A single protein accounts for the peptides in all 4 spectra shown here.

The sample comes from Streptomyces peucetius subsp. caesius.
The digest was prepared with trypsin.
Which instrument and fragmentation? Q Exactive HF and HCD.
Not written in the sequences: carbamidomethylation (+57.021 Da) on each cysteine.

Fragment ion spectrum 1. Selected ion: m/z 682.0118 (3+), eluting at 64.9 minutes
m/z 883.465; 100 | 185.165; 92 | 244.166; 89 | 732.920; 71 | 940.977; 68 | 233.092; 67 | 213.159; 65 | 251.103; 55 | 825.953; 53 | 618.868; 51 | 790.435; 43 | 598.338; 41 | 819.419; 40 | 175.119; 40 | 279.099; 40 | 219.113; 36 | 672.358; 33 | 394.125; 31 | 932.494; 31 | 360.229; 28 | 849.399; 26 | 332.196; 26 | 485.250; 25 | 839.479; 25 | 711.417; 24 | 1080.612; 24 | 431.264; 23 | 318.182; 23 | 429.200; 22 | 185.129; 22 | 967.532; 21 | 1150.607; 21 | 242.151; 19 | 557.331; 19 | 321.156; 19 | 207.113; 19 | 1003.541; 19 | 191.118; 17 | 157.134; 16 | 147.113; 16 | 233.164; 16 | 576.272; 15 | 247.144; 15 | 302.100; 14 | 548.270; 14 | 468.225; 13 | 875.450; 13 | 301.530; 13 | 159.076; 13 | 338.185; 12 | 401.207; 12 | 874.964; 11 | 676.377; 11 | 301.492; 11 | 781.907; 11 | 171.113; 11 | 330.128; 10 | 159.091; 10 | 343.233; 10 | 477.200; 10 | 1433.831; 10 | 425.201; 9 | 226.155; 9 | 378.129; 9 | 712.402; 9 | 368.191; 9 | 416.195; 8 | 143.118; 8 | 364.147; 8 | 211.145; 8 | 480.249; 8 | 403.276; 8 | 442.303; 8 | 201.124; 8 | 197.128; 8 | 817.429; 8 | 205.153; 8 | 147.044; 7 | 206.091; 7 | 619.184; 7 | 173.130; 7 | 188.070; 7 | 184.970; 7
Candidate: YDDADLDRLQQILFYR - 0.99
Peak assignments: 883.47 -> y14^2 | 732.92 -> y11^2 | 940.98 -> y15^2 | 251.10 -> a2 | 825.95 -> y13^2 | 618.87 -> y9^2 | 790.44 -> y12^2 | 598.34 -> y4 | 175.12 -> y1 | 279.10 -> b2 | 394.13 -> b3 | 485.25 -> y3 | 839.48 -> y6 | 711.42 -> y5 | 1080.61 -> y8 | 967.53 -> y7 | 242.15 -> LQ internal | 321.16 -> y2-NH3 | 302.10 -> DDA internal | 468.23 -> y3-NH3 | 338.19 -> y2 | 874.96 -> y14-NH3^2 | 676.38 -> y10^2 | 817.43 -> y13-NH3^2

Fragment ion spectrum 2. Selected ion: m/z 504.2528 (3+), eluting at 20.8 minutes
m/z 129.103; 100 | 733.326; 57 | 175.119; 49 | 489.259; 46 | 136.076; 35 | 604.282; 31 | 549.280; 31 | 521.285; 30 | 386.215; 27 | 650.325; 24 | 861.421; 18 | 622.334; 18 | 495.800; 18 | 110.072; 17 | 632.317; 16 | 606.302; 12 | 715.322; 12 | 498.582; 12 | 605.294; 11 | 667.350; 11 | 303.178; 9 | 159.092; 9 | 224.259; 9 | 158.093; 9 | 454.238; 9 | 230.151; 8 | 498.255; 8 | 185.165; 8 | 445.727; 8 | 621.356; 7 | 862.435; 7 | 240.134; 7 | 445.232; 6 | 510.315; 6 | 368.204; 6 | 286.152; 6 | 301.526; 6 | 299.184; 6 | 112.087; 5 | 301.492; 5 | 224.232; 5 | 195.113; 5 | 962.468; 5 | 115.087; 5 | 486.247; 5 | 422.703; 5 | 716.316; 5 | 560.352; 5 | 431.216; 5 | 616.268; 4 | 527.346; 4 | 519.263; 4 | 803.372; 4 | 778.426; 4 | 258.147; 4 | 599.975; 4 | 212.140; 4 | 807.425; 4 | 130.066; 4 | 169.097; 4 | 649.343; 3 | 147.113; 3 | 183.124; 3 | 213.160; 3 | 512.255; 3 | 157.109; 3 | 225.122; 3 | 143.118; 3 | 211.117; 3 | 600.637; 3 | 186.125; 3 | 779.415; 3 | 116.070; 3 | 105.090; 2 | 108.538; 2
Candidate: RAASYTKEDWQR - 0.99
Peak assignments: 733.33 -> y5 | 175.12 -> y1 | 489.26 -> y3 | 136.08 -> Imm-Y | 604.28 -> y4 | 549.28 -> b5 | 521.29 -> a5 | 386.22 -> b4 | 650.33 -> b6 | 861.42 -> y6 | 622.33 -> a6 | 632.32 -> b6-H2O | 715.32 -> y5-H2O | 498.58 -> p-NH3^3 | 303.18 -> y2 | 159.09 -> Imm-W | 158.09 -> y1-NH3 | 454.24 -> b8^2 | 230.15 -> TK internal | 498.26 -> p-H2O^3 | 445.73 -> b8-NH3^2 | 240.13 -> KE-H2O internal | 445.23 -> b8-H2O^2 | 368.20 -> b4-H2O | 286.15 -> y2-NH3 | 299.18 -> b3 | 112.09 -> Imm-R-NH3 | 962.47 -> y7 | 422.70 -> y6-NH3^2 | 431.22 -> y6^2 | 778.43 -> b7 | 258.15 -> KE internal | 212.14 -> TK-H2O internal | 157.11 -> y1-H2O | 211.12 -> b2-NH3

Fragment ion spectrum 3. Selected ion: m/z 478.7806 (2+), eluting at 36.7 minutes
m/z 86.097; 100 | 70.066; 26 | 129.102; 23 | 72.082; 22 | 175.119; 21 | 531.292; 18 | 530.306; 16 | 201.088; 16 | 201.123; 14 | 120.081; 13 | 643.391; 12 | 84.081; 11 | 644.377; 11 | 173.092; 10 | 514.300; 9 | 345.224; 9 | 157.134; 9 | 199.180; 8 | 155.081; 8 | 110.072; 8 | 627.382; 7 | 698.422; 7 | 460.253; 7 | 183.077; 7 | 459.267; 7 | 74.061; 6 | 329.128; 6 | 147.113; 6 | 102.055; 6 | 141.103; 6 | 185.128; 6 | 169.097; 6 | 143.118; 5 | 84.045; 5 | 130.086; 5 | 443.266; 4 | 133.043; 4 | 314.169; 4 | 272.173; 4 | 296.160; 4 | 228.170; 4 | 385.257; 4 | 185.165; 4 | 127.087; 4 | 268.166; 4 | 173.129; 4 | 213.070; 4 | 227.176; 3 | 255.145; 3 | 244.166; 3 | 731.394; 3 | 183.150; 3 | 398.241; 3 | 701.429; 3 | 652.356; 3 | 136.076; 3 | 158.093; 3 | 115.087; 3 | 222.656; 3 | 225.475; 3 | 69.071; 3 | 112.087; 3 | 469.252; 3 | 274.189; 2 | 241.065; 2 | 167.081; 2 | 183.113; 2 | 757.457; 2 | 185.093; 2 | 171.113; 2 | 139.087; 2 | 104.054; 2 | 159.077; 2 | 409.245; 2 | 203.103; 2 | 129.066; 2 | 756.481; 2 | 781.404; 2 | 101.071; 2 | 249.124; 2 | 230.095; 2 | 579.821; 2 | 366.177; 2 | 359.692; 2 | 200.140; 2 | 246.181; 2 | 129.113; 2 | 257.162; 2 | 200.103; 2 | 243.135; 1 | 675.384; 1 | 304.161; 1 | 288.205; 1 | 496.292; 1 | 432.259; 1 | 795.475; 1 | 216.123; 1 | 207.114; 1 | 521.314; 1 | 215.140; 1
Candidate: EAILANAVR - 0.99
Peak assignments: 86.10 -> Imm-L/I | 72.08 -> Imm-V | 175.12 -> y1 | 530.31 -> y5 | 201.09 -> b2 | 643.39 -> y6 | 173.09 -> a2 | 345.22 -> y3 | 183.08 -> b2-H2O | 459.27 -> y4 | 102.06 -> a1 | 84.05 -> Imm-E-H2O | 314.17 -> b3 | 296.16 -> b3-H2O | 158.09 -> y1-NH3 | 112.09 -> Imm-R-NH3 | 274.19 -> y2 | 409.25 -> b4-H2O | 756.48 -> y7 | 129.11 -> Imm-R | 257.16 -> y2-NH3
Further peaks fit a co-eluting peptide: CPAIEIPR/2 at m/z 478.26, with 272.17 -> y2 | 329.13 -> b3 | 385.26 -> y3 | 514.30 -> y4 | 627.38 -> y5 | 698.42 -> y6 | 795.48 -> y7

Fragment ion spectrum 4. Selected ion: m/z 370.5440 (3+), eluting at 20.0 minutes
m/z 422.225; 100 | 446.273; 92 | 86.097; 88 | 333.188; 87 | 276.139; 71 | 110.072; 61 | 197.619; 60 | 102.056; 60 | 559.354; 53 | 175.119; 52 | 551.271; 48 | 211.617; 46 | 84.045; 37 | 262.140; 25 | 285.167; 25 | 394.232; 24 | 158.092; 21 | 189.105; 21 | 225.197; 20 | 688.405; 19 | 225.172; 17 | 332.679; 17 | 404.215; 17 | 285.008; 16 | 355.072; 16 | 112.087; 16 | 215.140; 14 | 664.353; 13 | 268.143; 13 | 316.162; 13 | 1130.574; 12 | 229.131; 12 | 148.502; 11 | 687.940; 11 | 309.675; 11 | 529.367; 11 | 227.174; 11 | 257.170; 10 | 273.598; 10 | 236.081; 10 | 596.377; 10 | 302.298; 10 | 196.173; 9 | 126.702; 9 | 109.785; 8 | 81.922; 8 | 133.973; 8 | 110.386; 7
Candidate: RQHELLSAR - 0.99
Peak assignments: 422.23 -> b3 | 446.27 -> y4 | 86.10 -> Imm-L/I | 333.19 -> y3 | 276.14 -> b4^2 | 110.07 -> Imm-H | 102.06 -> Imm-E | 559.35 -> y5 | 175.12 -> y1 | 551.27 -> b4 | 211.62 -> b3^2 | 84.05 -> Imm-E-H2O | 285.17 -> b2 | 394.23 -> a3 | 158.09 -> y1-NH3 | 688.41 -> y6 | 332.68 -> b5^2 | 404.22 -> b3-H2O | 112.09 -> Imm-R-NH3 | 664.35 -> b5 | 268.14 -> b2-NH3 | 316.16 -> y3-NH3 | 229.13 -> y2-NH3 | 227.17 -> LL internal | 257.17 -> a2

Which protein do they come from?
MerR family transcriptional regulator (OGH68_20370, A0ABY6ICW9).

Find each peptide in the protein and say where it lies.
YDDADLDRLQQILFYR (41-56), RQHELLSAR (82-90), RAASYTKEDWQR (151-162), EAILANAVR (242-250).

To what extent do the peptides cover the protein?
18%, that is 46 of 252 residues.